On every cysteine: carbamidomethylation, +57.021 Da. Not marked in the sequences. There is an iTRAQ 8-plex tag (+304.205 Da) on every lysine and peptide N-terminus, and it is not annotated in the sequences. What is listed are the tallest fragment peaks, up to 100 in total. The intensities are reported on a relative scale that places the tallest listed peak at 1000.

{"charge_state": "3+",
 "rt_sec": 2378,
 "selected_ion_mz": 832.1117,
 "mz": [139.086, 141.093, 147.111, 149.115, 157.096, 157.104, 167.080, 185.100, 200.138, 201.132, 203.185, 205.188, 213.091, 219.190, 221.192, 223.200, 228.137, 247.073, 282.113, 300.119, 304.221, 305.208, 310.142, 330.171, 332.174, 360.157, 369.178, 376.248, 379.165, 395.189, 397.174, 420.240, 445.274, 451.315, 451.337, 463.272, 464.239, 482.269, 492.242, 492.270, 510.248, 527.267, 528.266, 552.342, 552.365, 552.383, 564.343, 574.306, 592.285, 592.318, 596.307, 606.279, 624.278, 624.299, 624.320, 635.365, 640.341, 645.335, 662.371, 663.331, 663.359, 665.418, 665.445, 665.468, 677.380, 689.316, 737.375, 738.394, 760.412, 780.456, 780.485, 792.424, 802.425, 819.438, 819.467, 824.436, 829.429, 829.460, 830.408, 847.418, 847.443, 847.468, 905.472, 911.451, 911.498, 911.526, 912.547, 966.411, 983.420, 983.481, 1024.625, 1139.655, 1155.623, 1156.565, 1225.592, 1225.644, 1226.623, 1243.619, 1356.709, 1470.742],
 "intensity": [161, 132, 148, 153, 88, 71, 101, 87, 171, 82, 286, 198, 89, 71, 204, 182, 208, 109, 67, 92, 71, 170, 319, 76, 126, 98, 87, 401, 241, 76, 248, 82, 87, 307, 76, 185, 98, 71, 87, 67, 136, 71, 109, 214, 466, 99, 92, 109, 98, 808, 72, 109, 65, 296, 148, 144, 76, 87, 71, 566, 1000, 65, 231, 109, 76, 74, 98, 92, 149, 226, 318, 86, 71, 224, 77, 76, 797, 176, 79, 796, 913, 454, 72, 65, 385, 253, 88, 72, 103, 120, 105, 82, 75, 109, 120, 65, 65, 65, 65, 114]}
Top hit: ASEAPSPPDSLNIMDITK
Estimated probability: 99%
Theoretical neutral mass: 2493.3246 Da
Explained intensity: 40%
Bond coverage: 14 of 17
From protein: Titin (TTN, A0ABI8A553)
Location: 23104-23121
Protein's organism: Felis catus
Order not shown by the fragments: S2-E3, P7-D9
Peak labels: 663.359: b4+ | 847.443: b6+ | 592.318: b3+ | 829.429: b6-H2O+ | 552.365: y2+ | 376.248: b1+ | 780.485: y4+ | 451.315: y1+ | 624.299: internal PPDSLN | 911.526: y5+ | 665.445: y3+ | 760.412: b5+ | 635.365: a4+ | 1225.592: b10-H2O+ | 1470.742: b12+ | 574.306: b3-H2O+ | 1156.565: b9+ | 360.157: internal IMD | 300.119: internal PDS | 445.274: b2-H2O+ | 824.436: y12++ | 1356.709: b11+ | 1243.619: b10+

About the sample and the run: In terms of species, the sample is from Felis catus. The sample: time: 7 days post-infection. For digestion, trypsin was used. The experiment used TripleTOF 5600 as its mass spectrometer.